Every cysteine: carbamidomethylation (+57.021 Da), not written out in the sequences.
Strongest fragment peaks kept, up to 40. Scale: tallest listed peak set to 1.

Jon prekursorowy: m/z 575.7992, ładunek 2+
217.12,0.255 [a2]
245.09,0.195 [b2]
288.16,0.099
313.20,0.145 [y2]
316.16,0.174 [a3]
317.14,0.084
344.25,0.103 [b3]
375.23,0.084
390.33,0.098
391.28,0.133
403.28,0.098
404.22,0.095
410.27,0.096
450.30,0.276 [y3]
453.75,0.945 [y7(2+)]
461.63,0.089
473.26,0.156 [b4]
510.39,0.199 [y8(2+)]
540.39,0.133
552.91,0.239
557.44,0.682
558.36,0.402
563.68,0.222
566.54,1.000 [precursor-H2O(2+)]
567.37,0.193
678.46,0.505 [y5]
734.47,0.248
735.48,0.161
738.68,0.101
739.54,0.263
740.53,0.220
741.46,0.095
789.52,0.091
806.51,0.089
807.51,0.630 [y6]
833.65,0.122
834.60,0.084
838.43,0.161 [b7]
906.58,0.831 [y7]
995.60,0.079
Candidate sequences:
- MIVEVEHQR[+10.0083], secure, 99%
Mods: a heavy SILAC label on R9; Precursor error: -0.1 ppm; Intensity explained: 56%; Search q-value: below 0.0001; Residues the ladder does not order: V5-E6, Q8-R9

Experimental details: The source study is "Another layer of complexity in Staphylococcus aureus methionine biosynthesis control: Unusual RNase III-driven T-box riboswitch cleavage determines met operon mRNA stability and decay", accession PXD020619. The sample material stems from Staphylococcus aureus subsp. aureus str. Newman. Sample details: strain: Newman; material: cells; medium: chemically defined medium without methionine; treatment: methionine addition after methionine deprivation; dose: 10 mM methionine. Protein cleavage by trypsin. Expect fragment mass errors of up to 0.5 m/z.